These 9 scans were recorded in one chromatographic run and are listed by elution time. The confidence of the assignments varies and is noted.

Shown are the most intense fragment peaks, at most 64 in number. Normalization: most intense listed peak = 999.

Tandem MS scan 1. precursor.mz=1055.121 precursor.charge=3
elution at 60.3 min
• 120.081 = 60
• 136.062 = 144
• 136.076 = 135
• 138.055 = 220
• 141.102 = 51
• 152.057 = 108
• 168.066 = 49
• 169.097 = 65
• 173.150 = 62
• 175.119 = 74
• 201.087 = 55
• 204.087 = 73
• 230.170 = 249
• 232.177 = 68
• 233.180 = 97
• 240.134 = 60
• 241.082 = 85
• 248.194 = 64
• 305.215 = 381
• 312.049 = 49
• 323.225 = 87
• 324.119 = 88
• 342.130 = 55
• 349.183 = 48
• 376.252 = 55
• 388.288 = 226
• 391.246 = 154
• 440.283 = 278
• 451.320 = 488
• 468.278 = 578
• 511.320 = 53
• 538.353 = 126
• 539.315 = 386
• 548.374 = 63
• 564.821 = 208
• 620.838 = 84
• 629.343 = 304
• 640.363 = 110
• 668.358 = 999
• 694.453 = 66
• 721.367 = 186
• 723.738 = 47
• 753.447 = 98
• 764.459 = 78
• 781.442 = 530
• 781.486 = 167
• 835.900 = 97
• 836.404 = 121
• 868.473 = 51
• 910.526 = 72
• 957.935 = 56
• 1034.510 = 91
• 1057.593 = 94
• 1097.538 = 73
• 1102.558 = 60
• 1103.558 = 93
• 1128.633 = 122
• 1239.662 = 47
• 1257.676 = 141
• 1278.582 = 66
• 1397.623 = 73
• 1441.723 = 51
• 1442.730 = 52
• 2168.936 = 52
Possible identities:
1. [TMTpro]-YAEISS[Phospho]DEDNDS[Phospho]DEAFESSRK[TMTpro] via the M+1 peak, 0.95
Elemental formula: C113[13C]14H196N28[15N]4O57P2
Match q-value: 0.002
Measured neutral mass: 3162.341 Da (M+1 peak)
Annotation: 120.081 is immonium F, 136.076 is immonium Y, 201.087 is internal-AE, 305.215 is intact tag, 391.246 is y4²⁺, 440.283 is a1, 451.320 is y1, 468.278 is b1, 511.320 is a2, 539.315 is b2, 564.821 is y7²⁺, 629.343 is y8²⁺, 640.363 is a3, 668.358 is b3, 694.453 is y3, 721.367 is y10-H3PO4²⁺, 753.447 is a4, 764.459 is y4-NH3, 781.442 is b4, 781.486 is y4, 835.900 is y12-H3PO4²⁺, 836.404 is y12-H3PO4²⁺ M+1, 868.473 is b5, 910.526 is y5, 957.935 is y14-H3PO4²⁺, 1057.593 is y6, 1128.633 is y7, 1239.662 is y8-H2O, 1257.676 is y8, 1441.723 is y10-H3PO4, 1442.730 is y10-H3PO4 M+1

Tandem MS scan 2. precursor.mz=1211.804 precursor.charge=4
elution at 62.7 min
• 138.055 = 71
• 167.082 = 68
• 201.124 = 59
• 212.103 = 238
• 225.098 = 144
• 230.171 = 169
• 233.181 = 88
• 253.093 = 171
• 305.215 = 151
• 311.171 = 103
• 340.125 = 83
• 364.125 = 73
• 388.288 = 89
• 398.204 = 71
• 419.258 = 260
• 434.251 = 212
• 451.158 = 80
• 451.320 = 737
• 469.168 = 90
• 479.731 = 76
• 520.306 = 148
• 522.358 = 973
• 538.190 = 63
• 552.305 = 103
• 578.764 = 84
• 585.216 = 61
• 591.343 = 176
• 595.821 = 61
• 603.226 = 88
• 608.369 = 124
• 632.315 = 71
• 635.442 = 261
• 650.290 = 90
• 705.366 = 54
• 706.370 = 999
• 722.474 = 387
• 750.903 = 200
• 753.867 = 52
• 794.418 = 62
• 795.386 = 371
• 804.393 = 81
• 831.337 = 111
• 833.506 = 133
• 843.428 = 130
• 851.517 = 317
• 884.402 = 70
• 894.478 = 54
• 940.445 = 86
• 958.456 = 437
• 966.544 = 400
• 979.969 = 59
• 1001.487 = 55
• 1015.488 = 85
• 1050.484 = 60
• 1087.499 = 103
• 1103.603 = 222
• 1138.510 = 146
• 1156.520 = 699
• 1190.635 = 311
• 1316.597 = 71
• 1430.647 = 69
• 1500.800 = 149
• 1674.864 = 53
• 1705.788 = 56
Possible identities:
1. [TMTpro]-NTADHDES[Phospho]PPRTPTGNAPSSES[Phospho]DIDISSPNVSHDESIAK[TMTpro] via the M+1 peak, 0.30
2. [TMTpro]-NTADHDES[Phospho]PPRTPTGNAPS[Phospho]SESDIDISSPNVSHDESIAK[TMTpro] via the M+1 peak, 0.25
3. [TMTpro]-NTADHDES[Phospho]PPRTPTGNAPSS[Phospho]ESDIDISSPNVSHDESIAK[TMTpro] via the M+1 peak, 0.20
4. [TMTpro]-NTADHDES[Phospho]PPRTPT[Phospho]GNAPSSESDIDISSPNVSHDESIAK[TMTpro] via the M+1 peak, 0.15
Too few site-determining ions to place the modification firmly.
Measured neutral mass: 4843.187 Da (M+1 peak)
Annotation, assuming the first: 201.124 is internal-IS, 212.103 is internal-PN, 225.098 is internal-SH, 253.093 is internal-DH, 305.215 is intact tag, 311.171 is internal-PNV, 340.125 is internal-SHD, 398.204 is internal-SPNV, 419.258 is b1, 451.320 is y1, 469.168 is internal-SHDE, 479.731 is b6²⁺, 520.306 is b2, 522.358 is y2, 552.305 is y7²⁺, 578.764 is b8-H3PO4²⁺, 591.343 is b3, 595.821 is y8²⁺, 635.442 is y3, 650.290 is internal-PNVSHD, 706.370 is b4, 722.474 is y4, 750.903 is y11²⁺, 753.867 is b11-H3PO4²⁺, 794.418 is y12²⁺, 804.393 is b12-H3PO4²⁺, 833.506 is y5-H2O, 843.428 is b5, 851.517 is y5, 894.478 is y14²⁺, 940.445 is b6-H2O, 958.456 is b6, 966.544 is y6, 1087.499 is b7, 1103.603 is y7, 1156.520 is b8-H3PO4, 1190.635 is y8, 1500.800 is y11, 1674.864 is y13

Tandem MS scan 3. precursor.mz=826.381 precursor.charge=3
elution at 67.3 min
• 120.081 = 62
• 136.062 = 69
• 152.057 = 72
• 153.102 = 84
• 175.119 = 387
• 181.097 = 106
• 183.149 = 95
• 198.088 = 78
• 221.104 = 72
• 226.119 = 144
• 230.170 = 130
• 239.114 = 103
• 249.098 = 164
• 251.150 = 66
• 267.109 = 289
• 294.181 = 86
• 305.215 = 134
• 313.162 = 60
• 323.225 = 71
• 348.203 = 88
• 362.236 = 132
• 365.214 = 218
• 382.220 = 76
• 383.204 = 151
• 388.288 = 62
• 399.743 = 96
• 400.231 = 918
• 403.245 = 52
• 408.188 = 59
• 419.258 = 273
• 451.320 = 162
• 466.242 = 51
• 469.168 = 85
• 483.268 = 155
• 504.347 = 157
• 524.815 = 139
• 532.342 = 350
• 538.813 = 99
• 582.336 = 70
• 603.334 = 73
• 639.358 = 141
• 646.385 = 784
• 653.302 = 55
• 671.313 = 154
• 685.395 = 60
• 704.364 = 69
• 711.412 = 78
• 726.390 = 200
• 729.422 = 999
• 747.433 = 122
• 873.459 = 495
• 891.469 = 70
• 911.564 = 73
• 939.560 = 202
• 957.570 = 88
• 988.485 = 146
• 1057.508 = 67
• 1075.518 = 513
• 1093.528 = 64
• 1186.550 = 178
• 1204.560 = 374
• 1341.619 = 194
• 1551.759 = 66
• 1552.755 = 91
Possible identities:
1. [TMTpro]-GGLNT[Phospho]PLHESDFSGVT[Phospho]PQR via the M+1 peak, 0.99
Elemental formula: C94[13C]7H161N27[15N]2O39P2
Measured neutral mass: 2476.121 Da (M+1 peak)
Annotation: 120.081 is immonium F, 175.119 is y1, 226.119 is internal-PQ, 239.114 is internal-HE-CO, 249.098 is internal-HE-H2O, 251.150 is internal-LH, 267.109 is internal-HE, 305.215 is intact tag, 348.203 is internal-PLH, 362.236 is b1, 382.220 is y3-H2O, 383.204 is y3-NH3, 400.231 is y3, 419.258 is b2, 469.168 is internal-HESD, 483.268 is y4-H3PO4, 504.347 is a3, 532.342 is b3, 538.813 is b8-H3PO4²⁺, 582.336 is y5-H3PO4, 603.334 is b9-H3PO4²⁺, 639.358 is y6-H3PO4, 646.385 is b4, 671.313 is y12-H3PO4²⁺, 704.364 is b11-H3PO4²⁺, 726.390 is y7-H3PO4, 729.422 is b5-H3PO4, 873.459 is y8-H3PO4, 939.560 is b7-H3PO4, 988.485 is y9-H3PO4, 1075.518 is y10-H3PO4, 1204.560 is y11-H3PO4, 1341.619 is y12-H3PO4, 1551.759 is y14-H3PO4, 1552.755 is y14-H3PO4 M+1

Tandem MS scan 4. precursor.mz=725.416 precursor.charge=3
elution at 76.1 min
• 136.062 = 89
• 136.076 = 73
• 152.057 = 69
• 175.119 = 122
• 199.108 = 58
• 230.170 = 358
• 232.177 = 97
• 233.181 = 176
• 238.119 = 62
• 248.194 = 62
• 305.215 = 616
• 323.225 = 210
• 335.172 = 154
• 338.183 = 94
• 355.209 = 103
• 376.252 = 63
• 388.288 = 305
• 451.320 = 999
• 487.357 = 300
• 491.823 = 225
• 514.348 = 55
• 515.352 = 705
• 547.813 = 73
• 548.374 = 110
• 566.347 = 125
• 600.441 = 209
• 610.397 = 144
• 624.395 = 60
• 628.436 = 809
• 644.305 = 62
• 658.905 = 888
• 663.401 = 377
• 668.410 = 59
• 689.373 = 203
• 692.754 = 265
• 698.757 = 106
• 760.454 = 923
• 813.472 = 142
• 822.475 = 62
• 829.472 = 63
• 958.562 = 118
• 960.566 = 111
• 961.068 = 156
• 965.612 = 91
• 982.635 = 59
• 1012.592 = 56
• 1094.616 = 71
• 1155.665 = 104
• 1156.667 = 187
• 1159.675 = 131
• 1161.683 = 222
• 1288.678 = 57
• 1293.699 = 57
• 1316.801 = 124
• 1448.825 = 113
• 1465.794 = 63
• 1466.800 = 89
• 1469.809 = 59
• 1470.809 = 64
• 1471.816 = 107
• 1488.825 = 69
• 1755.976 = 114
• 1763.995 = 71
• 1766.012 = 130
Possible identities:
1. [TMTpro]-PLLPTRPPAS[Phospho]PPDK[TMTpro], 0.99
Elemental formula: C84[13C]14H163N20[15N]4O28P
Measured neutral mass: 2173.226 Da
Annotation: 199.108 is internal-PT, 305.215 is intact tag, 355.209 is internal-PTR, 451.320 is y1, 487.357 is a2, 491.823 is b6²⁺, 515.352 is b2, 547.813 is y8-H3PO4²⁺, 566.347 is y2, 600.441 is a3, 624.395 is b9²⁺, 628.436 is b3, 658.905 is b10-H3PO4²⁺, 663.401 is y3, 692.754 is precursor-H3PO4³⁺, 760.454 is y4, 813.472 is b13-H3PO4²⁺, 829.472 is y5-H3PO4, 965.612 is b6-NH3, 982.635 is b6, 1094.616 is y8-H3PO4, 1316.801 is b10-H3PO4, 1448.825 is y11-H3PO4

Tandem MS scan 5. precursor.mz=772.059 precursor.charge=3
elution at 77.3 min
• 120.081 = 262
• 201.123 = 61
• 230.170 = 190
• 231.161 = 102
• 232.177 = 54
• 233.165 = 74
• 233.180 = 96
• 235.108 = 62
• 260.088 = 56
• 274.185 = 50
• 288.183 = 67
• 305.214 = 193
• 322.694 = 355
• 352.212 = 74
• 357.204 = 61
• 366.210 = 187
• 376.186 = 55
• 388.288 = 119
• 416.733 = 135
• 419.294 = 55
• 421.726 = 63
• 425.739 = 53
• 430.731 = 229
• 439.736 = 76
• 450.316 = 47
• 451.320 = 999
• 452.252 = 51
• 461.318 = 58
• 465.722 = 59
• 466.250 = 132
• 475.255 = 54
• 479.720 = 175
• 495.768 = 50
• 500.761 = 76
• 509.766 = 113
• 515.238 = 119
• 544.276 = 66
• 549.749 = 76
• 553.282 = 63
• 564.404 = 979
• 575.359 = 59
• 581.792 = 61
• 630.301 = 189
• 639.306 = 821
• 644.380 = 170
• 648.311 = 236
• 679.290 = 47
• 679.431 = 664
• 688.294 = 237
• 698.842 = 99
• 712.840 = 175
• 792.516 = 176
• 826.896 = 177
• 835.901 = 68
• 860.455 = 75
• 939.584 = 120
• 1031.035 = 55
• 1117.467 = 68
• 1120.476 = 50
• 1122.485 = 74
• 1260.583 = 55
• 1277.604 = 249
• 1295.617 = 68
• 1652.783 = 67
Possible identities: no confident match
Measured neutral mass: 2313.155 Da

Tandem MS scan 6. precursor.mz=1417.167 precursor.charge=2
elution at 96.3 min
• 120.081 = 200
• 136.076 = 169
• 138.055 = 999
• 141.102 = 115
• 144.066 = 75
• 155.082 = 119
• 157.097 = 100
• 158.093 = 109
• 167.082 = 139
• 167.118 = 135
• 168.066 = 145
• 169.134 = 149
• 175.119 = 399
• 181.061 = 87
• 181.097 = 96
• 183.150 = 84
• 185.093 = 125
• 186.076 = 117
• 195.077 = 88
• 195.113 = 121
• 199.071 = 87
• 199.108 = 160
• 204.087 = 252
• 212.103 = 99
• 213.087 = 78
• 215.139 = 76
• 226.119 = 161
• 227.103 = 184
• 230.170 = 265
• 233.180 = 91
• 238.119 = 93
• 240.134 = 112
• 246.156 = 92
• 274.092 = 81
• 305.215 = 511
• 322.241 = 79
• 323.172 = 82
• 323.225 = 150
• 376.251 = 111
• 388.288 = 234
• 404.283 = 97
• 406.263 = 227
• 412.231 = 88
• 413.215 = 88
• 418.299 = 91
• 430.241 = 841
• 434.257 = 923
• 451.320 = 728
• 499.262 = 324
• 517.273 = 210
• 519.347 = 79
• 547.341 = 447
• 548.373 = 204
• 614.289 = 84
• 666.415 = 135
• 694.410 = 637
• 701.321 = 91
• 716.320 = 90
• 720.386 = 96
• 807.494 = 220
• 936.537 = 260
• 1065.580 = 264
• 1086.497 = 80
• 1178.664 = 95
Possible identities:
1. [TMTpro]-ELFIEEIQAGSQGQAGASDS[Phospho]PSAR via the M+1 peak, 0.75
2. [TMTpro]-ELFIEEIQAGSQGQAGAS[Phospho]DSPSAR via the M+1 peak, 0.05
Too few site-determining ions to place the modification firmly.
Measured neutral mass: 2832.319 Da (M+1 peak)
Annotation, assuming the first: 120.081 is immonium F, 157.097 is internal-PS-CO, 158.093 is y1-NH3, 167.082 is internal-PS-H2O, 175.119 is y1, 185.093 is internal-PS, 246.156 is y2, 305.215 is intact tag, 406.263 is a1, 412.231 is y4-H2O, 413.215 is y4-NH3, 430.241 is y4, 434.257 is b1, 499.262 is y5-H3PO4, 519.347 is a2, 547.341 is b2, 614.289 is y6-H3PO4, 666.415 is a3, 694.410 is b3, 701.321 is y7-H3PO4, 807.494 is b4, 936.537 is b5, 1065.580 is b6, 1178.664 is b7

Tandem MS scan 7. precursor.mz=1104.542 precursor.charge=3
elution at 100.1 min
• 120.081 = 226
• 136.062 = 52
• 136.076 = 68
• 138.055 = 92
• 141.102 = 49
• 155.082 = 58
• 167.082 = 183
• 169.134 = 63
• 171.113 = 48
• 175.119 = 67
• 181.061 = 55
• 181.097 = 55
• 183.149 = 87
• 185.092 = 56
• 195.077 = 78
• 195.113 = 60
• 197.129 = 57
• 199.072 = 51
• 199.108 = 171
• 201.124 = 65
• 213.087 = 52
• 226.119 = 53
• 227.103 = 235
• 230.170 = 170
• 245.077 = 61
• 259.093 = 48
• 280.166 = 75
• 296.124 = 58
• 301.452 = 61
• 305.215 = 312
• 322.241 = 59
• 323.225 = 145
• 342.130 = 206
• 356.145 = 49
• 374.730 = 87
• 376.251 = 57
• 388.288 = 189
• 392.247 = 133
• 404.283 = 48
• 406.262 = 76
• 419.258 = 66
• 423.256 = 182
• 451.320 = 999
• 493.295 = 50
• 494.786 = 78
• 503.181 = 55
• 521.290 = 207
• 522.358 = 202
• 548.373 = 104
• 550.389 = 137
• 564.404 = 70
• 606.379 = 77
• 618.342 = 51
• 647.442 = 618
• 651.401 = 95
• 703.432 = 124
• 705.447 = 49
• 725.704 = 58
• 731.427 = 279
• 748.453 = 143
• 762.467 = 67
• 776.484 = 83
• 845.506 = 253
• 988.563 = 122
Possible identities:
1. [TMTpro]-SEPLPT[Phospho]FNQFS[Phospho]PISSPEPEDPVK[TMTpro] via the M+1 peak, 0.30
2. [TMTpro]-SEPLPTFNQFS[Phospho]PISS[Phospho]PEPEDPVK[TMTpro] via the M+1 peak, 0.20
3. [TMTpro]-SEPLPT[Phospho]FNQFSPISS[Phospho]PEPEDPVK[TMTpro] via the M+1 peak, 0.15
4. [TMTpro]-SEPLPTFNQFSPIS[Phospho]S[Phospho]PEPEDPVK[TMTpro] via the M+1 peak, 0.05
Too few site-determining ions to place the modification firmly.
Measured neutral mass: 3310.604 Da (M+1 peak)
Annotation, assuming the first: 120.081 is immonium F, 305.215 is intact tag, 342.130 is internal-PED, 356.145 is internal-EPE, 392.247 is b1, 451.320 is y1, 493.295 is a2, 494.786 is y6²⁺, 521.290 is b2, 550.389 is y2, 618.342 is b3, 647.442 is y3, 703.432 is a4, 731.427 is b4, 762.467 is y4, 988.563 is y6

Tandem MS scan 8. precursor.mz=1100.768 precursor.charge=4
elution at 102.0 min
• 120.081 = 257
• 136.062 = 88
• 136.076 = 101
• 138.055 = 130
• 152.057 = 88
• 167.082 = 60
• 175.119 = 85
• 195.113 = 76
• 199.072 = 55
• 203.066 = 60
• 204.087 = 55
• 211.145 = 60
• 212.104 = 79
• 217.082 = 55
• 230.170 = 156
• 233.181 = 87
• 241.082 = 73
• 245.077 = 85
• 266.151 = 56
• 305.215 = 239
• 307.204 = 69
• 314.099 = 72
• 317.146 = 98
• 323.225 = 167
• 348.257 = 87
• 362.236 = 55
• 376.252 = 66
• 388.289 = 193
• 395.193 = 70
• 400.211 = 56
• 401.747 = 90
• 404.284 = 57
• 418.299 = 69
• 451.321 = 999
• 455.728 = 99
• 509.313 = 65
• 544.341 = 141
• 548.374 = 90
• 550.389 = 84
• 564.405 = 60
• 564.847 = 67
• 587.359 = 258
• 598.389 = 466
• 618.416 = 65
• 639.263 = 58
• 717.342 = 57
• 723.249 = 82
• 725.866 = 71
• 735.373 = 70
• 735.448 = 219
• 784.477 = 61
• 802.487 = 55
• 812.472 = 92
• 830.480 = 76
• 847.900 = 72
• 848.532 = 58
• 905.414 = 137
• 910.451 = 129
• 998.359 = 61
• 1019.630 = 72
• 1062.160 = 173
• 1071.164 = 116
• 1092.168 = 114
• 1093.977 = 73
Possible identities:
1. [+304.2071]-GRS[+79.9663]PQPPAEEDEDDFDDTLVAIDTYNC[+58.0055]DLHFK[+304.2071] via the M+1 peak, 0.85
2. [+304.2071]-GRS[+79.9663]PQPPAEEDEDDFDDTLVAIDTYN[+0.9840]C[+58.0055]DLHFK[+304.2071], 0.05
Either deamidation, or the instrument picked a heavier isotope.
Measured neutral mass: 4399.043 Da (M+1 peak)
Annotation, assuming the first: 120.081 is immonium F, 136.076 is immonium Y, 195.113 is internal-PP, 199.072 is internal-DT-H2O, 217.082 is internal-DT, 245.077 is internal-ED, 266.151 is internal-PPA, 305.215 is intact tag, 362.236 is b1, 395.193 is internal-PPAE, 451.321 is y1, 455.728 is b5²⁺, 587.359 is b3-H3PO4, 598.389 is y2, 639.263 is internal-PPAEED, 717.342 is b10²⁺, 725.866 is b11-H3PO4²⁺, 735.448 is y3, 812.472 is b5-H3PO4, 847.900 is b13-H3PO4²⁺, 848.532 is y4, 905.414 is b14-H3PO4²⁺, 910.451 is b5, 1093.977 is b17-H3PO4²⁺

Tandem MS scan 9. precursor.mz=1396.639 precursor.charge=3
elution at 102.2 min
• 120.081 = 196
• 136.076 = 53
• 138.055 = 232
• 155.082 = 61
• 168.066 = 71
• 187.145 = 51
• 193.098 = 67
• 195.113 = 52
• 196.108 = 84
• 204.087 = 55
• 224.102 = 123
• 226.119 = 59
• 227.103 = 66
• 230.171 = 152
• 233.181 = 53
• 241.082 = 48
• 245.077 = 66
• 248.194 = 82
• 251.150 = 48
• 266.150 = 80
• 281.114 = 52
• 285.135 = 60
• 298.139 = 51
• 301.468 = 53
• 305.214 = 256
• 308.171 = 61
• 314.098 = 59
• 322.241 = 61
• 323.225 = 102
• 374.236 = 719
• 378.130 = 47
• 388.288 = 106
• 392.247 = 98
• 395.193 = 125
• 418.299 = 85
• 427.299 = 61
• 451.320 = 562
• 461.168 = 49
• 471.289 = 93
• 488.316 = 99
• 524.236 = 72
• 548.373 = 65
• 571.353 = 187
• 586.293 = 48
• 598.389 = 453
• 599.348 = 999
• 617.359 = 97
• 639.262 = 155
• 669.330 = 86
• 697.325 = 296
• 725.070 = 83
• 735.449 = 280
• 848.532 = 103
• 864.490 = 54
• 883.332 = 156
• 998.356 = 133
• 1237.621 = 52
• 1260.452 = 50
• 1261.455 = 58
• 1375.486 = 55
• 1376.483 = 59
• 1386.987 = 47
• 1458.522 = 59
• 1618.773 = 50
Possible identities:
1. [+304.2071]-S[+79.9663]PQPPAEEDEDDFDDTLVAIDTYNC[+58.0055]DLHFK[+304.2071] via the M+2 peak, 0.85
Measured neutral mass: 4186.895 Da (M+2 peak)
Annotation: 120.081 is immonium F, 136.076 is immonium Y, 266.150 is internal-PPA, 298.139 is internal-PAE, 305.214 is intact tag, 378.130 is internal-DDF, 395.193 is internal-PPAE, 451.320 is y1, 471.289 is b2-H3PO4, 524.236 is internal-PPAEE, 598.389 is y2, 599.348 is b3-H3PO4, 639.262 is internal-PPAEED, 669.330 is a3, 697.325 is b3, 735.449 is y3, 848.532 is y4, 864.490 is b6-H3PO4

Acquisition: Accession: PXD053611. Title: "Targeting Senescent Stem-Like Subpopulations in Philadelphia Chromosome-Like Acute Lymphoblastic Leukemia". Taxon: Mus musculus. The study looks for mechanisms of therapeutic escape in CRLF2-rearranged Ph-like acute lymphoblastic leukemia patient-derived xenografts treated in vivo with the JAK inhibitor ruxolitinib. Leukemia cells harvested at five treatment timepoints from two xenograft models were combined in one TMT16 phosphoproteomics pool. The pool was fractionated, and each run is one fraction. Proteolysis: trypsin. Note that the data were acquired on Q Exactive HF with HCD fragmentation.